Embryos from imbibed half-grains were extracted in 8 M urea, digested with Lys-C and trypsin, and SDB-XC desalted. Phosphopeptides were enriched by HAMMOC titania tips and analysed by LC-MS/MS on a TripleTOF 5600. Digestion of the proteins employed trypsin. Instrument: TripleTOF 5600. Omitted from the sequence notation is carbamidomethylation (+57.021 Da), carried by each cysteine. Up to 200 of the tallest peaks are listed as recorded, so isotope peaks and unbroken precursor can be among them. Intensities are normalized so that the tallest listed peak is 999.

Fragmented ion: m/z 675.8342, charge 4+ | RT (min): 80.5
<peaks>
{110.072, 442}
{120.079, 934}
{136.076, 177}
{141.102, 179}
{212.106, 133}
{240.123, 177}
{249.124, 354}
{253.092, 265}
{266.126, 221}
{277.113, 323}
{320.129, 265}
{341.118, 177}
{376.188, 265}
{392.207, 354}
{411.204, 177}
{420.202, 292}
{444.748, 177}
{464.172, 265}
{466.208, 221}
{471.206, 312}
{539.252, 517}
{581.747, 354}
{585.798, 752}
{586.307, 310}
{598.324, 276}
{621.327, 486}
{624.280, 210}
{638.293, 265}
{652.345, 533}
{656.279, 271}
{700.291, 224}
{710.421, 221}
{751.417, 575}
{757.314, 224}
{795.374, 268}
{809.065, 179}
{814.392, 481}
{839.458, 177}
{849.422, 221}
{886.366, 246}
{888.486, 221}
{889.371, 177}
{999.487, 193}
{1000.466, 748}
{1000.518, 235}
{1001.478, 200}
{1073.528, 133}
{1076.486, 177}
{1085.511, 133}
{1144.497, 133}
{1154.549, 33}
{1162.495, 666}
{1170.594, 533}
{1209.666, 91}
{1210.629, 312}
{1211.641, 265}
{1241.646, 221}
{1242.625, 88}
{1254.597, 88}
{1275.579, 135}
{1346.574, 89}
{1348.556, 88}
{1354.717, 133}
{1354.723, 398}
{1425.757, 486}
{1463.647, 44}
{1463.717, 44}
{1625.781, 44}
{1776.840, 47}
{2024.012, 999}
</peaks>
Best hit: FEEAAGHFSDAIALAPANHVLYSNR (very strong)
Modifications: none | Precursor mass error: -0.6 ppm | Matched intensity: 52% | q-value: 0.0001
Ion assignments: {"110.07": "immonium H", "120.08": "immonium F", "136.08": "immonium Y", "249.12": "a2", "266.13": "int AGH", "277.11": "b2", "376.19": "y3", "420.20": "int PANH", "539.25": "y4", "581.75": "b11++", "585.80": "y10++", "621.33": "y11++", "638.29": "b12++", "652.35": "y5", "751.42": "y6", "814.39": "b16++", "888.49": "y7", "889.37": "b8", "1073.53": "y9", "1154.55": "b22-NH3++", "1162.50": "b11", "1170.59": "y10", "1241.65": "y11", "1254.60": "b24-H2O++", "1275.58": "b12", "1346.57": "b13", "1354.72": "y12", "1425.76": "y13"}